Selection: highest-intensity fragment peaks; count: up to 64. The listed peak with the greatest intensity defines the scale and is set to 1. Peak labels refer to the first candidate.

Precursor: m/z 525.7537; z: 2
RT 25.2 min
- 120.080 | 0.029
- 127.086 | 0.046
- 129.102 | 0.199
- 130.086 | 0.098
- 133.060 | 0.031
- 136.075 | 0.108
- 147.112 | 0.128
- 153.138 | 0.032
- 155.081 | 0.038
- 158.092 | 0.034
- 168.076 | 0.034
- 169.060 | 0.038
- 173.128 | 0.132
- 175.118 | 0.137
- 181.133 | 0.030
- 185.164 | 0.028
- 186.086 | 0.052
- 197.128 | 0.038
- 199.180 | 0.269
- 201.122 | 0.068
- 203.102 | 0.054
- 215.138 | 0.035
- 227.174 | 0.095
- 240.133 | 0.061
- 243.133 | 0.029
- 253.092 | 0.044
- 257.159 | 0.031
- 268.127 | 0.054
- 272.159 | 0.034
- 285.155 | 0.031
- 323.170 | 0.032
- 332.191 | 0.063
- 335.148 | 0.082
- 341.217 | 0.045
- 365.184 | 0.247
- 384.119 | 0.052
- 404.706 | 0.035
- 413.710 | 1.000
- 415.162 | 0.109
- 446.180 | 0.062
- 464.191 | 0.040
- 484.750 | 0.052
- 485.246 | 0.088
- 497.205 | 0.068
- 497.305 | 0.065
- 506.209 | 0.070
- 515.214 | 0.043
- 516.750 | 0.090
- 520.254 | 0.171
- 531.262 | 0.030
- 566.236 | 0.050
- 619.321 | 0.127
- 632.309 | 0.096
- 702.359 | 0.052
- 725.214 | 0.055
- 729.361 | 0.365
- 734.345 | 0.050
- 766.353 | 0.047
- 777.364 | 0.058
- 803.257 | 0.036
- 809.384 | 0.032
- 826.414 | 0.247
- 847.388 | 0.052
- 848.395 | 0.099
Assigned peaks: y1 +K = 147.11, y3 +GQ = 332.19, y5 +GM = 520.25, y6 +V = 619.32, y7 +M[Oxidation] = 766.35, b2 +QG = 186.09, b3 +V = 285.16, b5 +M[Oxidation]V = 531.26, y1-H2O = 129.10, y1-NH3 = 130.09, y7-CH4SO = 702.36, y8-NH3 = 848.40, b2-H2O = 168.08, b2-NH3 = 169.06, b3-NH3 = 268.13, b4-NH3 = 415.16, a2 = 158.09, a3 = 257.16, precursor-H2O++ = 516.75
Rank 1: QGVM[Oxidation]VGMGQK
Probability: 0.99
Mods: oxidation on M4 | Formula: C42H75N13O14S2 | Theoretical neutral mass: 1049.4998 Da | Matched intensity: 25% | Backbone bonds with an ion: 6 of 9 | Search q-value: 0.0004 | Observed mass: 1049.493 Da | Order not fixed by the main ion series: Q1-G2, G6-M7, G8-Q9

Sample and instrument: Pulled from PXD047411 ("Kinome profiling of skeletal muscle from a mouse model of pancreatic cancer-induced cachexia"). The sample analysed here came from Mus musculus. Experimental condition: strain: C57BL/6J; material: quadriceps muscle; extract: multiplexed kinase inhibitor bead enrichment. Digested with trypsin. The spectra come from Q Exactive HF, and fragmentation was by HCD.